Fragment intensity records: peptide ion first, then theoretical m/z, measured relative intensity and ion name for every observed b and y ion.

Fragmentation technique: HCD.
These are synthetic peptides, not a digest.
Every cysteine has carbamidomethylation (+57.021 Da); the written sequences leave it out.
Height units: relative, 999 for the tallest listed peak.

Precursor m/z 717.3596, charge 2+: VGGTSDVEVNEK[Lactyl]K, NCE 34
147.11 [176] "y1"
157.10 [311] "b2"
214.12 [262] "b3"
315.17 [235] "b4"
347.23 [611] "y2"
402.20 [14] "b5"
459.25 [24] "y7++"
476.27 [193] "y3"
517.23 [148] "b6"
590.31 [667] "y4"
616.29 [33] "b7"
689.38 [586] "y5"
745.34 [81] "b8"
818.43 [999] "y6"
844.40 [22] "b9"
917.49 [592] "y7"
1032.52 [579] "y8"
1087.49 [16] "b11"
1119.55 [721] "y9"
1220.60 [120] "y10"
1277.62 [147] "y11"
1334.64 [404] "y12"

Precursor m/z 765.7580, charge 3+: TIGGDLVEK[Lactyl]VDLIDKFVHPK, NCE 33
147.11 [677] "y1"
215.14 [252] "b2"
244.17 [41] "y2"
272.16 [319] "b3"
329.18 [999] "b4"
444.21 [742] "b5"
655.88 [49] "y11++"
656.36 [26] "b7"
820.46 [37] "y13++"
870.48 [178] "y7"
926.53 [46] "y15++"
983.57 [244] "y8"
1012.56 [256] "y17++"
1026.55 [203] "b18++"
1096.65 [145] "y9"
1510.86 [103] "y12"
1639.91 [77] "y13"
1738.97 [35] "y14"

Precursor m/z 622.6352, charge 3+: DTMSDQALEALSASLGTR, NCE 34
175.12 [422] "y1"
217.08 [156] "b2"
333.19 [199] "y3"
446.27 [143] "y4"
533.30 [364] "y5"
604.34 [331] "y6"
678.24 [39] "b6"
691.37 [999] "y7"
749.28 [114] "b7"
804.46 [218] "y8"
862.36 [70] "b8"
875.49 [208] "y9"
991.40 [82] "b9"
1004.54 [181] "y10"
1062.44 [37] "b10"
1117.62 [53] "y11"
1188.66 [49] "y12"

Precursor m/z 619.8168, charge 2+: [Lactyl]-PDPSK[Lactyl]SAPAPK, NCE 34
147.11 [339] "y1"
170.08 [573] "b1"
242.15 [102] "y5++"
244.17 [999] "y2"
285.11 [156] "b2"
315.20 [87] "y3"
382.16 [54] "b3"
385.72 [36] "y7++"
412.26 [606] "y4"
477.77 [895] "y9++"
483.29 [219] "y5"
535.28 [30] "y10++"
570.32 [451] "y6"
770.44 [270] "y7"
857.47 [486] "y8"
954.53 [710] "y9"
1069.55 [203] "y10"

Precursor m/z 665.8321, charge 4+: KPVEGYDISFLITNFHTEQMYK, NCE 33
147.11 [347] "y1"
310.18 [275] "y2"
325.22 [132] "b3"
441.22 [110] "y3"
454.27 [63] "b4"
495.25 [49] "b9++"
511.29 [47] "b5"
542.25 [83] "y8++"
569.28 [80] "y4"
599.27 [151] "y9++"
649.80 [570] "y10++"
674.35 [158] "b6"
698.32 [98] "y5"
706.34 [469] "y11++"
762.88 [320] "y12++"
789.38 [999] "b7"
799.37 [279] "y6"
836.41 [138] "y13++"
879.93 [142] "y14++"
902.46 [285] "b8"
936.42 [305] "y7"
989.49 [252] "b9"
1083.49 [213] "y8"
1136.56 [198] "b10"
1197.54 [102] "y9"
1249.65 [56] "b11"
1298.58 [261] "y10"
1411.67 [84] "y11"

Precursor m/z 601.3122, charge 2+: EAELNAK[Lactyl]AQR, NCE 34
175.12 [256] "y1"
201.09 [251] "b2"
303.18 [135] "y2"
323.19 [11] "y5++"
330.13 [255] "b3"
374.21 [386] "y3"
380.21 [16] "y6++"
436.75 [18] "y7++"
443.21 [12] "b4"
557.26 [13] "b5"
574.33 [399] "y4"
628.29 [5] "b6"
645.37 [566] "y5"
759.41 [999] "y6"
872.49 [492] "y7"
1001.54 [278] "y8"
1072.57 [26] "y9"

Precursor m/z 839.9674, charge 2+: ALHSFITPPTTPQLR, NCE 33
175.12 [86] "y1"
322.19 [342] "b3"
409.22 [173] "b4"
455.26 [34] "y8++"
513.31 [59] "y4"
556.29 [159] "b5"
669.37 [135] "b6"
747.91 [33] "y13++"
770.42 [85] "b7"
812.46 [61] "y7"
909.52 [999] "y8"
1010.56 [566] "y9"
1123.65 [357] "y10"
1270.72 [282] "y11"
1357.75 [456] "y12"

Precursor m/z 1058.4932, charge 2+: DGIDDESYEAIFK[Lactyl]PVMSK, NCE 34
147.11 [98] "y1"
173.06 [21] "b2"
234.14 [122] "y2"
286.14 [73] "b3"
365.19 [282] "y3"
401.17 [55] "b4"
464.25 [31] "y4"
516.19 [34] "b5"
561.31 [999] "y5"
761.42 [184] "y6"
908.49 [173] "y7"
1021.58 [85] "y8"
1092.61 [85] "y9"
1095.41 [29] "b10"
1221.65 [81] "y10"
1384.72 [48] "y11"
1830.85 [26] "y15"

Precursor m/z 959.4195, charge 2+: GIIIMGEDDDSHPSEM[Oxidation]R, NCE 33
171.11 [289] "b2"
175.12 [237] "y1"
284.20 [999] "b3"
322.15 [107] "y2"
397.28 [187] "b4"
538.23 [57] "y4"
635.28 [478] "y5"
761.28 [83] "y13++"
772.34 [57] "y6"
817.82 [66] "y14++"
859.37 [179] "y7"
1204.45 [99] "y10"
1390.52 [275] "y12"
1521.56 [160] "y13"

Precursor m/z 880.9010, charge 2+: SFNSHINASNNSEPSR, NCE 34
175.12 [85] "y1"
235.11 [97] "b2"
359.20 [341] "y3"
573.24 [346] "b5"
663.31 [165] "y12++"
686.33 [183] "b6"
706.83 [73] "y13++"
803.36 [56] "y7"
890.40 [337] "y8"
958.44 [61] "b9"
961.43 [300] "y9"
1075.48 [999] "y10"
1188.56 [596] "y11"
1325.62 [145] "y12"